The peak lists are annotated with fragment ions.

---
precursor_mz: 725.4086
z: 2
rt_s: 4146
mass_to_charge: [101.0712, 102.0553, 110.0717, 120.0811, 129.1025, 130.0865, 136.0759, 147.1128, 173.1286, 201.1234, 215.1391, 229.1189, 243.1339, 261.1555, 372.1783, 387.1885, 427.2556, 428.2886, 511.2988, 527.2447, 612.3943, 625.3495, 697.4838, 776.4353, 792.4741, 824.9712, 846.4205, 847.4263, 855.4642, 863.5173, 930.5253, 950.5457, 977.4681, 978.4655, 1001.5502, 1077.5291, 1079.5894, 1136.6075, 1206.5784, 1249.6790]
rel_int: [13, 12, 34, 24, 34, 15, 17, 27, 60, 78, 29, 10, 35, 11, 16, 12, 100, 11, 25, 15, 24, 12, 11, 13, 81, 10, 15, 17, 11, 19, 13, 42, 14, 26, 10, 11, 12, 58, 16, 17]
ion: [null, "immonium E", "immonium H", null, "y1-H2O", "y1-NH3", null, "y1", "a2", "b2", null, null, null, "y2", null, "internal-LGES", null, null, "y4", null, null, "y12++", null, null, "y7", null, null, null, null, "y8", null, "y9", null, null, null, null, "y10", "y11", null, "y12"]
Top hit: SLLGESAPALHLNK [high, 99%]
Modified residues: none
Theoretical neutral mass: 1448.7987 Da
Intensity explained: 54%
Bonds covered: 9 of 13
Species: Mus musculus
Neutral mass: 1448.803 Da

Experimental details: Sample: Mus musculus. The sample: strain: C57BL/10J; extract: SDS lysate, MED FASP LysC and trypsin digest. Proteins were digested with trypsin. Instrument: Q Exactive HF; fragmentation: HCD.